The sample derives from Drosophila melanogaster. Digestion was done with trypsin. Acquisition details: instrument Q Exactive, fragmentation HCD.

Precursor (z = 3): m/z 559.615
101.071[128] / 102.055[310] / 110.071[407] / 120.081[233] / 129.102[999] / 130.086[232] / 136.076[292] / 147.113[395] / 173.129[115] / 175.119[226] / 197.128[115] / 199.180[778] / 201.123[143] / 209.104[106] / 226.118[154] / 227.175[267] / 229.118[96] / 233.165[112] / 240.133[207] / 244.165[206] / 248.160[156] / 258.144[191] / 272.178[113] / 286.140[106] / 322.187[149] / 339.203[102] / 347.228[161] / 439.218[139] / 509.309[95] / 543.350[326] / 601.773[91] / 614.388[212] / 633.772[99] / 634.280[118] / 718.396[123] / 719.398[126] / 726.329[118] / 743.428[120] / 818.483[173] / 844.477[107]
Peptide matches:
  LLLAHQQM(ox)TADYEK, very likely
PTMs: oxidation on M8
Formula: C73H117N19O24S
Cleavages seen: 5 of 13
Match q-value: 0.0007
Species: Drosophila melanogaster
Peak assignments: y1-H2O+ at 129.102, a2+ at 199.180, Imm-H at 110.071, y1+ at 147.113, Imm-E at 102.055, Imm-Y at 136.076, b2+ at 227.175, y1-NH3+ at 130.086, y2-H2O+ at 258.144, int(LAH) at 322.187, y3+ at 439.218, Imm-Q at 101.071, y6+ at 726.329, y10++ at 633.772, y10-CH4SO++ at 601.773